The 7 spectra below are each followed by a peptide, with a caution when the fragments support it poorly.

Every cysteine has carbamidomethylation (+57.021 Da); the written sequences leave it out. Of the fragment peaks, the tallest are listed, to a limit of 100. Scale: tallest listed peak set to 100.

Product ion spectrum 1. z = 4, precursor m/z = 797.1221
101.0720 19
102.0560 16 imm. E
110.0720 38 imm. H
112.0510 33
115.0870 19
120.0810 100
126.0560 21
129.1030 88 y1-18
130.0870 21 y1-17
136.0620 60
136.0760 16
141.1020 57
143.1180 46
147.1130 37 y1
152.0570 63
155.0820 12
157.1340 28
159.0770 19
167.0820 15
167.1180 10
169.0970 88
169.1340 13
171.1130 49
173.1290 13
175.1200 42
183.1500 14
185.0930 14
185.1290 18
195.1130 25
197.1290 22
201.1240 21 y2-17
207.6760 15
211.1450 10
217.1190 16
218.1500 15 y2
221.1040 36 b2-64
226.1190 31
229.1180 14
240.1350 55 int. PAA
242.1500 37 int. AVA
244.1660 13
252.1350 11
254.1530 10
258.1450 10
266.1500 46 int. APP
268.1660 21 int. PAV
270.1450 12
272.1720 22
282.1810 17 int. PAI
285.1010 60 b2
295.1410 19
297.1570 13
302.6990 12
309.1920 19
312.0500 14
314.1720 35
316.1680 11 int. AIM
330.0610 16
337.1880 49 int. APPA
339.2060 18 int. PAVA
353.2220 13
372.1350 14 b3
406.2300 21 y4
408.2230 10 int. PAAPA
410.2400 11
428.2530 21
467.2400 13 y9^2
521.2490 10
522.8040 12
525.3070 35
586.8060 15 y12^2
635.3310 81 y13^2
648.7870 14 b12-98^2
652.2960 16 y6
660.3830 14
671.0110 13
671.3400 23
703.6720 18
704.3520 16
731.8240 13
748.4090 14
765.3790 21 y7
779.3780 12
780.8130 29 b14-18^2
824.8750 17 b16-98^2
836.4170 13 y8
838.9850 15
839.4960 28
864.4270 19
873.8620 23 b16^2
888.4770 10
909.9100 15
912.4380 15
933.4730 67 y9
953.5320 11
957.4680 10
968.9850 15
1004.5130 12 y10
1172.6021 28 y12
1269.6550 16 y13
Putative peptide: M[Oxidation]HSS[Phospho]VESERPASPSPAVAPPAAPAIMDSTAK
Assignment confidence: 70%
Alternative assignments: M[Oxidation]HSSVESERPAS[Phospho]PSPAVAPPAAPAIMDSTAK, 10%; M[Oxidation]HSSVES[Phospho]ERPASPSPAVAPPAAPAIMDSTAK, 10%; M[Oxidation]HS[Phospho]SVESERPASPSPAVAPPAAPAIMDSTAK, 5%
From protein: Uncharacterized protein (NCU09017, Q7S0R6)
Residues: 12-42

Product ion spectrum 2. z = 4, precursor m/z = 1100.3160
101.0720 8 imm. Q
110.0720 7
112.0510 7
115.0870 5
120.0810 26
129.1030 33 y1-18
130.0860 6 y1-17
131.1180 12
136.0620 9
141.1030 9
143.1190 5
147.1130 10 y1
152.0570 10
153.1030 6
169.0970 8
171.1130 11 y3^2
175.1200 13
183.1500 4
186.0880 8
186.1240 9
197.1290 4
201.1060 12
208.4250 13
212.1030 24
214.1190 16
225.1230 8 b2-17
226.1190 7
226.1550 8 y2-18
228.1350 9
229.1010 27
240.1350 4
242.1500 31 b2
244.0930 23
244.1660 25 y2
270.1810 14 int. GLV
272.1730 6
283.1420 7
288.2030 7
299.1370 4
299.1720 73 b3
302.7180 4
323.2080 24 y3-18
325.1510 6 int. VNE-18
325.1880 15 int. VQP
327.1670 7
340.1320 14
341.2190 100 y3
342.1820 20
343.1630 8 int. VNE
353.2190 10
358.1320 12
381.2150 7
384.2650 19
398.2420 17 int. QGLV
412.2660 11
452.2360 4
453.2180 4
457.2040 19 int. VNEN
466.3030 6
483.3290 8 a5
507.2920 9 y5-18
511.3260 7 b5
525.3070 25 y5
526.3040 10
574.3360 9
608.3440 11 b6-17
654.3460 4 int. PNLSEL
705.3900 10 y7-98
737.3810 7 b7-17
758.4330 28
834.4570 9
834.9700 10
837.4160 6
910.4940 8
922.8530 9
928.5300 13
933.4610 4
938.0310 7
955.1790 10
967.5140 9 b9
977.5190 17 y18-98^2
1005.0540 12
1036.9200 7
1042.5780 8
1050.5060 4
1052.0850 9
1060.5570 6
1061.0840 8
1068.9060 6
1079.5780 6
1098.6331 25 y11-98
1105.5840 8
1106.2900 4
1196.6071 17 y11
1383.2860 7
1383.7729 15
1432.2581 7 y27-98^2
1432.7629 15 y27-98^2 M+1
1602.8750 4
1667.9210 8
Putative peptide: LQGLVNENVQPMLPNLSELGAKPPQRPVT[Phospho]PPKAPT[Phospho]PSPPK with an M+1 precursor
Assignment confidence: 75%
Alternative assignments: LQGLVNENVQPMLPNLSELGAKPPQRPVT[Phospho]PPKAPTPS[Phospho]PPK with an M+1 precursor, 10%
From protein: Sorting nexin mvp1 (vsp-1, Q7SB97)
Residues: 202-241

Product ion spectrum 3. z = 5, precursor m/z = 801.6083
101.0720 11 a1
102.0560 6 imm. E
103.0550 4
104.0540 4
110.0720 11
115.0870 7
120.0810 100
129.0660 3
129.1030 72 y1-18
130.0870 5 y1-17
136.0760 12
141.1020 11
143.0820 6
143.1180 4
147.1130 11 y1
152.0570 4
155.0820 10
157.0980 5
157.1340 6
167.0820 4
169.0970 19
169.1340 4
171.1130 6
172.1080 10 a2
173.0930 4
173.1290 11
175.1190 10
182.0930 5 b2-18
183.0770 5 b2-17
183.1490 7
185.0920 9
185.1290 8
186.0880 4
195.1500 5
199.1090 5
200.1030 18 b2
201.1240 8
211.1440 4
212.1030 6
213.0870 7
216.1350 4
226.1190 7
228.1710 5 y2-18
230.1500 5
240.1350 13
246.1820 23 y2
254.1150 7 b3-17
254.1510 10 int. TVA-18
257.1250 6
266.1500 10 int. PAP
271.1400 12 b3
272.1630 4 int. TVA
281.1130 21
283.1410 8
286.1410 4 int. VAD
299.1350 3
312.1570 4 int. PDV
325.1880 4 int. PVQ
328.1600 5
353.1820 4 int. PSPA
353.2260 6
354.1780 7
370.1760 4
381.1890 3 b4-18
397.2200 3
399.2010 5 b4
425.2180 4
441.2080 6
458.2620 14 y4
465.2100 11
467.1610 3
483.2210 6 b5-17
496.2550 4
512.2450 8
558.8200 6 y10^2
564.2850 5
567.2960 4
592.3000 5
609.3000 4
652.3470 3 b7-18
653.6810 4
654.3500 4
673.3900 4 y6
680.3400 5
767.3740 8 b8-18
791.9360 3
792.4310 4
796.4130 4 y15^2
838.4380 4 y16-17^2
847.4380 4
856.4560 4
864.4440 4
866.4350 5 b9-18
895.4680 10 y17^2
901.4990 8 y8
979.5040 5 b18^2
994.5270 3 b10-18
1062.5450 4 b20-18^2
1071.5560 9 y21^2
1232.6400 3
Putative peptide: QAAQTVADVKS[Phospho]PVQQTKPSPAPTSTTADSKVESKPDVK with an M+2 precursor
Assignment confidence: 40%
Alternative assignments: QAAQTVADVKSPVQQTKPS[Phospho]PAPTSTTADSKVESKPDVK with an M+2 precursor, 35%; QAAQTVADVKSPVQQT[Phospho]KPSPAPTSTTADSKVESKPDVK with an M+2 precursor, 10%
From protein: LsmAD domain-containing protein (NCU05400, Q1K8R9)
Residues: 360-397

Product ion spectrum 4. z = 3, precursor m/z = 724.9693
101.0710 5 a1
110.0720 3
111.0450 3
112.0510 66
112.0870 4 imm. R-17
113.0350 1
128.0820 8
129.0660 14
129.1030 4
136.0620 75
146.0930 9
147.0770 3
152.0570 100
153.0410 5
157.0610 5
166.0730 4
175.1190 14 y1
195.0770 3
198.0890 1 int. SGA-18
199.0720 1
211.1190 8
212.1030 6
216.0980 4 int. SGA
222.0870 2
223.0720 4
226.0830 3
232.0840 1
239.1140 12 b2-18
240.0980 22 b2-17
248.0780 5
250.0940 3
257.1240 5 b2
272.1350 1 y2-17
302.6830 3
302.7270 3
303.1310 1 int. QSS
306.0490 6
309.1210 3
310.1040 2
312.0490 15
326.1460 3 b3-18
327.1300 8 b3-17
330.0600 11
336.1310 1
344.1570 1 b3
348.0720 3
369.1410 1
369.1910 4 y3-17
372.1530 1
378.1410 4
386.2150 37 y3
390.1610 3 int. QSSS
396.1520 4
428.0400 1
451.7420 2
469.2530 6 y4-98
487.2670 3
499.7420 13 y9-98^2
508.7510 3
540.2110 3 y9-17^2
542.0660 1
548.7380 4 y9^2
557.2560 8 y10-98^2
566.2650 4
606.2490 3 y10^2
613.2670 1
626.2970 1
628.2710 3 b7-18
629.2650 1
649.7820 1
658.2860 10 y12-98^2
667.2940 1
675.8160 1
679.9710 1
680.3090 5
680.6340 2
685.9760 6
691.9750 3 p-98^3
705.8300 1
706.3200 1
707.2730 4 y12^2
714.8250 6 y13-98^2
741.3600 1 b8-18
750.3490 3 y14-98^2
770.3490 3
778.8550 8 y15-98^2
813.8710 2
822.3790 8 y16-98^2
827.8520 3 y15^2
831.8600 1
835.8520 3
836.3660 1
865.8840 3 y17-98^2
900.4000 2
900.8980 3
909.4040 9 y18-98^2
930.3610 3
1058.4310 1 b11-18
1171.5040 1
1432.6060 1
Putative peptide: QQSSSGAISDDNSGRDT[Phospho]PNR with an M+1 precursor
Assignment confidence: 60%
Alternative assignments: QQSSSGAISDDNS[Phospho]GRDTPNR with an M+1 precursor, 35%
From protein: Uncharacterized protein (NCU08695, Q7S855)
Residues: 175-194

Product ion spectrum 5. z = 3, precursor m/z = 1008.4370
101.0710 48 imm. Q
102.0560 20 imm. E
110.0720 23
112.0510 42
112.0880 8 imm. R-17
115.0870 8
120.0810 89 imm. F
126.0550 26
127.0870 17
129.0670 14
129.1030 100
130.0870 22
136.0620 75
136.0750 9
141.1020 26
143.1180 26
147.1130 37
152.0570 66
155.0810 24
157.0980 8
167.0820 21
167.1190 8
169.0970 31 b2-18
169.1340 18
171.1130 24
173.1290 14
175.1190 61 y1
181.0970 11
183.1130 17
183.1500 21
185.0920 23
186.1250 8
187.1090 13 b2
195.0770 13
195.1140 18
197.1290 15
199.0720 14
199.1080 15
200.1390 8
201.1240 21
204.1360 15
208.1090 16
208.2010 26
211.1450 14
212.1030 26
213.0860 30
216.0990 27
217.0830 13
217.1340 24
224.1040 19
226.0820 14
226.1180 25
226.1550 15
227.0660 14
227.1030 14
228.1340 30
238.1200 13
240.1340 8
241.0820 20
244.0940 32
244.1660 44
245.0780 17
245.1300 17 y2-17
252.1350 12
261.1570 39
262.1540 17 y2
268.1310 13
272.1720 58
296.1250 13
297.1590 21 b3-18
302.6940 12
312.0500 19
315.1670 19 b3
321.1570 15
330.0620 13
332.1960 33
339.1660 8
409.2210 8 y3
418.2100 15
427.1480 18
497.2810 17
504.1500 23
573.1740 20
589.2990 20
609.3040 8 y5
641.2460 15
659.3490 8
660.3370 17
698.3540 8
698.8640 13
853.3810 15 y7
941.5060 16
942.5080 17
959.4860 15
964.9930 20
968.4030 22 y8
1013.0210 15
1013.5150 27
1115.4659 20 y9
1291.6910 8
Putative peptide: VSQVDEAIKADAASS[Phospho]PEQFDEDEAFSR with an M+2 precursor
Assignment confidence: 50%
Alternative assignments: VSQVDEAIKADAAS[Phospho]SPEQFDEDEAFSR with an M+2 precursor, 30%
From protein: DUF1716 domain-containing protein (NCU05117, Q1K5M2)
Residues: 525-551

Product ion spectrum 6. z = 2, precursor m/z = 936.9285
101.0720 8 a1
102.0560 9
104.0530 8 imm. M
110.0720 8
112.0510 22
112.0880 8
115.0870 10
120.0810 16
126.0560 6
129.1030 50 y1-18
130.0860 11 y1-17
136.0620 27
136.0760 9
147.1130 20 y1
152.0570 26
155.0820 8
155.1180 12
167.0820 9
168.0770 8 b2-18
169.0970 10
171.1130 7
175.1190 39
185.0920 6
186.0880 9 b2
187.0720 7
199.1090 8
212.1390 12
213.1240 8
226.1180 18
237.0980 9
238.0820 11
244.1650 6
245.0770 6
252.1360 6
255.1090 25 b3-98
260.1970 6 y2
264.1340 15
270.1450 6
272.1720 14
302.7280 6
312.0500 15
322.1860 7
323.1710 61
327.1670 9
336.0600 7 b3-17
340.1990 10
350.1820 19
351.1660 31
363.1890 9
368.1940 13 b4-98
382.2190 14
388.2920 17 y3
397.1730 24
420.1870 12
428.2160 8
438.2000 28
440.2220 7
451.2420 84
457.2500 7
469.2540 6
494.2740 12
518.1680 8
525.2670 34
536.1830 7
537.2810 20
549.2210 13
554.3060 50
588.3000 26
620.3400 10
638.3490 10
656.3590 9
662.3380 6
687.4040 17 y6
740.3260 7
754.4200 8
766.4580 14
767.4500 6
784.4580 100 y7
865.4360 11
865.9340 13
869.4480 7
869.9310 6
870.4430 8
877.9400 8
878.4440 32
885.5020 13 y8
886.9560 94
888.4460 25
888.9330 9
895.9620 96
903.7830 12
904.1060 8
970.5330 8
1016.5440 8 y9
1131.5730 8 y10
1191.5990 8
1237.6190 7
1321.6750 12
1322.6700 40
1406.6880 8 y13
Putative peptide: QGS[Phospho]ISSTDMTPPSDKLK with an M+1 precursor
Assignment confidence: 98%
Alternative assignments: none
From protein: histidine kinase (nik-2, V5IR18)
Residues: 1135-1151

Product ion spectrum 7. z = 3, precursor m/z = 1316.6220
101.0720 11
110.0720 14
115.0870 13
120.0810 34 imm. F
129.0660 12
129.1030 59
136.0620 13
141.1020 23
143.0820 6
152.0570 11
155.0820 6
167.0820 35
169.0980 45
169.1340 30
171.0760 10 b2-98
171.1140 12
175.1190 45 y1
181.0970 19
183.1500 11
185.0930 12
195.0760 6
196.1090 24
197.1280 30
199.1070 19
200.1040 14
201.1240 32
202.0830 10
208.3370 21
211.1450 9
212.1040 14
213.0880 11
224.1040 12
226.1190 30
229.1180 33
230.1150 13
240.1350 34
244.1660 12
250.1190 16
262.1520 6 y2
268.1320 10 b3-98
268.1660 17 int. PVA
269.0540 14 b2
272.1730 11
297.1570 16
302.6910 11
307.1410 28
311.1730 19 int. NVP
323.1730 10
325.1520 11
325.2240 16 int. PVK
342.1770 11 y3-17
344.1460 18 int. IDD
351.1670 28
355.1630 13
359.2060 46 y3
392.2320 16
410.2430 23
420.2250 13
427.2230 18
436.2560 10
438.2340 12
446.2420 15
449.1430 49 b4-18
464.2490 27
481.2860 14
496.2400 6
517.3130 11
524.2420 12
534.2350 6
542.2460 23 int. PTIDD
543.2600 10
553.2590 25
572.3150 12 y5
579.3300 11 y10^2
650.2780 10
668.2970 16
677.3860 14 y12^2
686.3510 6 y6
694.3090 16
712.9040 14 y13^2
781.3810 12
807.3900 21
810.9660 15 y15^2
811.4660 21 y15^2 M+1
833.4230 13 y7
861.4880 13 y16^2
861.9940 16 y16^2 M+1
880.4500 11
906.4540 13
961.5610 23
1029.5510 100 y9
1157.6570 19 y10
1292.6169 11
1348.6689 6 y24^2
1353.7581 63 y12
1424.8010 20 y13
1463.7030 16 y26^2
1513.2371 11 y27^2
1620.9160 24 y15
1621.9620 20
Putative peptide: TS[Phospho]PTIDDIVTQ[Deamidated]LEDEEEDDTPVAPVKPVFNNVPSR
Assignment confidence: 55%
Alternative assignments: TS[Phospho]PTIDDIVTQLEDEEEDDTPVAPVKPVFNNVPSR with an M+1 precursor, 30%
From protein: ATP-dependent RNA helicase dbp-8 (dbp-8, Q7RYZ7)
Residues: 123-157

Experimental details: Species sampled: Neurospora crassa. Proteolysis: trypsin. Analysis was carried out on Q Exactive.